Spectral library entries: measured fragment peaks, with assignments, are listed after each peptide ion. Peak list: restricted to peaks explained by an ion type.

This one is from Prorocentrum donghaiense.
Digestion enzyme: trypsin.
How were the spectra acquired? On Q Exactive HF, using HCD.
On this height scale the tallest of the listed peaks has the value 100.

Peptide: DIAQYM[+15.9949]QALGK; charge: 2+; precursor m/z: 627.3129
(101.071) 25 = Imm-Q
(104.053) 12 = Imm-M
(129.102) 89 = y1-H2O
(130.086) 33 = y1-NH3
(136.076) 59 = Imm-Y
(147.112) 55 = y1
(201.123) 100 = a2
(204.134) 28 = y2
(229.118) 30 = b2
(317.218) 9 = y3
(388.255) 14 = y4
(826.413) 5 = y7
Posterior probability: 99%

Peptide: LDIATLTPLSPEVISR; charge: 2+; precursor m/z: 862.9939
(157.133) 2 = internal-IA-CO
(173.092) 2 = internal-AT
(175.119) 10 = y1
(183.149) 2 = internal-PL-CO
(185.128) 5 = internal-IA
(187.144) 3 = internal-TL-CO
(197.128) 4 = internal-TL-H2O
(201.123) 6 = a2
(211.143) 2 = internal-PL
(215.139) 14 = internal-TL
(229.118) 13 = b2
(262.151) 2 = y2
(268.165) 12 = internal-IAT-H2O
(286.175) 4 = internal-IAT
(298.176) 2 = internal-PLS
(300.155) 8 = internal-DIA
(316.187) 2 = internal-TLT
(342.202) 15 = b3
(401.200) 9 = internal-DIAT
(413.239) 5 = b4
(496.275) 17 = b5-H2O
(514.287) 7 = b5
(526.286) 2 = internal-PEVIS
(609.361) 3 = b6-H2O
(627.369) 2 = b6
(700.403) 8 = y6
(787.431) 7 = y7
(900.507) 2 = y8
(997.567) 100 = y9
(1098.615) 43 = y10
(1211.693) 16 = y11
(1312.745) 13 = y12
(1383.783) 3 = y13
Posterior probability: 99%

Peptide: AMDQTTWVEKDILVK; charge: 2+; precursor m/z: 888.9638
(101.071) 18 = Imm-Q
(104.053) 19 = Imm-M
(129.102) 69 = y1-H2O
(130.086) 55 = y1-NH3
(147.112) 100 = y1
(159.091) 23 = Imm-W
(175.090) 77 = a2
(201.123) 16 = internal-VE-CO
(203.084) 63 = b2
(216.097) 18 = internal-DQ-CO
(229.117) 13 = internal-VE
(244.092) 44 = internal-DQ
(246.180) 74 = y2
(247.074) 12 = internal-MD
(318.110) 36 = b3
(327.128) 17 = internal-DQT-H2O
(345.138) 15 = internal-DQT
(359.264) 33 = y3
(375.132) 13 = internal-MDQ
(446.170) 16 = b4
(472.348) 36 = y4
(529.205) 12 = b5-H2O
(547.216) 17 = b5
(569.364) 16 = y5-H2O
(587.375) 19 = y5
(630.252) 14 = b6-H2O
(715.469) 22 = y6
(816.333) 13 = b7-H2O
(844.514) 40 = y7
(943.581) 46 = y8
(1129.659) 46 = y9
(1230.705) 40 = y10
(1305.571) 33 = b11
(1331.752) 26 = y11
(1418.657) 17 = b12
Posterior probability: 99%